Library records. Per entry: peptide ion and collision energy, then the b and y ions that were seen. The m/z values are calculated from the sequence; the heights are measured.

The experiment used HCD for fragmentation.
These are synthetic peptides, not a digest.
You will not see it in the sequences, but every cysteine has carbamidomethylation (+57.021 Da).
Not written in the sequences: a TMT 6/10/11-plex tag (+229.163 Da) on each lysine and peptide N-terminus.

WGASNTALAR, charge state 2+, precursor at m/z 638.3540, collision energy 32
175.119 ... 93 = y1
246.156 ... 9 = y2
359.240 ... 4 = y3
416.250 ... 45 = b1
430.277 ... 9 = y4
473.271 ... 17 = b2
531.325 ... 6 = y5
544.308 ... 21 = b3
631.340 ... 15 = b4
645.368 ... 6 = y6
732.400 ... 16 = y7
745.383 ... 22 = b5
803.437 ... 16 = y8
846.431 ... 29 = b6
860.458 ... 100 = y9
917.468 ... 72 = b7
1030.552 ... 35 = b8
1101.589 ... 37 = b9

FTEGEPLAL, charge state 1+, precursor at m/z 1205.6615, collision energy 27
377.239 ... 8 = b1
413.276 ... 8 = y4
478.286 ... 7 = b2
607.329 ... 19 = b3
664.350 ... 7 = b4
793.393 ... 100 = b5
829.430 ... 2 = y8
890.446 ... 6 = b6
1003.530 ... 23 = b7
1074.567 ... 30 = b8

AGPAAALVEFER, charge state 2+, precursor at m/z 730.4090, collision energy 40
175.119 ... 92 = y1
301.207 ... 69 = b1
304.162 ... 8 = y2
358.229 ... 47 = b2
451.230 ... 52 = y3
455.282 ... 11 = b3
526.319 ... 29 = b4
580.273 ... 9 = y4
597.356 ... 55 = b5
668.393 ... 100 = b6
679.341 ... 10 = y5
781.477 ... 56 = b7
792.425 ... 8 = y6
863.462 ... 11 = y7
880.545 ... 17 = b8
934.499 ... 10 = y8
1005.536 ... 4 = y9
1009.588 ... 17 = b9
1102.589 ... 19 = y10
1159.611 ... 32 = y11